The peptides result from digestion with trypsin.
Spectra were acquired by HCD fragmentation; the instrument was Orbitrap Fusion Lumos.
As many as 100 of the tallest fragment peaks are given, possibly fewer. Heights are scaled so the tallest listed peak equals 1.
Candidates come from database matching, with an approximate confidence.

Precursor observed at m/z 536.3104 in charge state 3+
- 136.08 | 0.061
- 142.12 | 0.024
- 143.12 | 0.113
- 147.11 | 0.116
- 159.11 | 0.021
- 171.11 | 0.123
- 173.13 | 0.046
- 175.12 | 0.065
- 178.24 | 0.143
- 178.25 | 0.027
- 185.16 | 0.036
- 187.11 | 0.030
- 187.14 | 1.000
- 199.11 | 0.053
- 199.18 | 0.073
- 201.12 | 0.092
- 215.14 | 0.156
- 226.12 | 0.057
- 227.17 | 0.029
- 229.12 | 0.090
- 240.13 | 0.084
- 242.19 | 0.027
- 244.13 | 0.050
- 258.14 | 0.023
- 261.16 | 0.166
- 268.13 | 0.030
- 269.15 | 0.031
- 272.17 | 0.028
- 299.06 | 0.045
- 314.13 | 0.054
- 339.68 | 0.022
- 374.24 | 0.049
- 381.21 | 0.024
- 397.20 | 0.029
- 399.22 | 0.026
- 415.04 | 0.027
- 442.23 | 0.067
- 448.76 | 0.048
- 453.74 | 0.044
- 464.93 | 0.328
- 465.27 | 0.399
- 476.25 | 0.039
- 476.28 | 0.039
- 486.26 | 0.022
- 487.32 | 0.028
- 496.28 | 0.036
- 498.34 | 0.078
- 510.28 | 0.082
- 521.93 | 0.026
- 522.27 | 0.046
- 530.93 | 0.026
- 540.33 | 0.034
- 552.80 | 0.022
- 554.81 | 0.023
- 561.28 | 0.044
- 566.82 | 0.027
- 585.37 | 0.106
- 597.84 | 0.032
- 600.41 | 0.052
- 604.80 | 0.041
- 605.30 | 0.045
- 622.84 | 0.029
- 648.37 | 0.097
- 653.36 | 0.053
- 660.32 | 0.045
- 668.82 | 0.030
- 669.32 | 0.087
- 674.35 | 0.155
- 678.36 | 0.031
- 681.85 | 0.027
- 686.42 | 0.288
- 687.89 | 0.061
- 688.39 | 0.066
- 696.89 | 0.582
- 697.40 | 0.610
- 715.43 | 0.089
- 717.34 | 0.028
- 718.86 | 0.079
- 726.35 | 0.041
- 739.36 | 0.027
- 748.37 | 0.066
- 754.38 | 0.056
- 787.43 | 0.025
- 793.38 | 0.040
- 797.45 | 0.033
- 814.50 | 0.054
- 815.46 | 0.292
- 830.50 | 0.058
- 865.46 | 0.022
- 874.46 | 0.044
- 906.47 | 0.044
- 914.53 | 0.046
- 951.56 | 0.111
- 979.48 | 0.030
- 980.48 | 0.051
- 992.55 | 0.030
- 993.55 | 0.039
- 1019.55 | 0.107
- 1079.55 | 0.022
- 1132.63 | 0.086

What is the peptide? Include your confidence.
TIPTDKHVDLLINK
Confidence: firm, 99%

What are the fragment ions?
a2+ (187.14) | y12++ 13C (697.40) | y12++ (696.89) | y12+++ 13C (465.27) | y12+++ (464.93) | y2+ (261.16) | b2+ (215.14) | y1+ (147.11) | y8+ (951.56) | y11++ (648.37) | y6+ (715.43) | int(PTDK) (442.23) | y12-H2O++ 13C (688.39) | y12-H2O++ (687.89) | y7+ (814.50) | int(PTD) (314.13) | y5+ (600.41) | y2-NH3+ (244.13) | y3+ (374.24) | y8++ (476.28) | y9++ (540.33) | y10++ (597.84) | int(PTDKHV) (678.36) | y4+ (487.32)